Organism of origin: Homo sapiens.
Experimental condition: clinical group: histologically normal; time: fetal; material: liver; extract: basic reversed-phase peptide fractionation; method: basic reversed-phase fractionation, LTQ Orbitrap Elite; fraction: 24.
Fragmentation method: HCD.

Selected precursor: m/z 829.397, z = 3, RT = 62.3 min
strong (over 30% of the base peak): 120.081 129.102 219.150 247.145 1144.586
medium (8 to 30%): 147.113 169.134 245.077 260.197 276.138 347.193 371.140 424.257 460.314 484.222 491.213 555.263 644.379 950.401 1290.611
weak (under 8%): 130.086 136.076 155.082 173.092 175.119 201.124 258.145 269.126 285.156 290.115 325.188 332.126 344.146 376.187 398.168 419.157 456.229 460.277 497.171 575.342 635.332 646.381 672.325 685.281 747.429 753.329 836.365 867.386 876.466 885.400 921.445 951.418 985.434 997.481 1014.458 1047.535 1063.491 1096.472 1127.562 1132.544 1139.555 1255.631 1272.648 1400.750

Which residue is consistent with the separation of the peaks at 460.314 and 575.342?
Delta = 115.028; match: aspartate (D) (residue mass 115.027).

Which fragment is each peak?
y_1 147.11, y_2 260.20, y_4 460.31, y_5 575.34, y_6 646.38, y_7 747.43, y_8 876.47, y_10 1047.54, y_11 1144.59, y_12 1272.65, y_13 1400.75, b_2 247.15, b_3 376.19, b_4 491.21, y_1-H2O 129.10, y_1-NH3 130.09, y_11-NH3 1127.56, y_12-NH3 1255.63, a_2 219.15, PG internal 155.08, TA internal 173.09, TV internal 201.12, ED internal 245.08, PGN internal 269.13, M[+15.9949]K internal 276.14, VED internal 344.15, PGNE internal 398.17, DSFM[+15.9949] internal 497.17, imm. F 120.08

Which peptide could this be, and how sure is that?
* FVEDVDSFM[+15.9949]KQPGNETADTVLK 99%

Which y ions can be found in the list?
y1, y2, y4, y5, y6, y7, y8, y10, y11, y12 and y13.

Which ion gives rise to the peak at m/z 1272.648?
The annotation at m/z 1272.648 is y_12, which stands for the last 12 residues (QPGNETADTVLK), charge 1+.

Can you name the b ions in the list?
b2, b3 and b4.

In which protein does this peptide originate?
Prefoldin subunit 3 (VBP1, P61758), residues 30 to 51.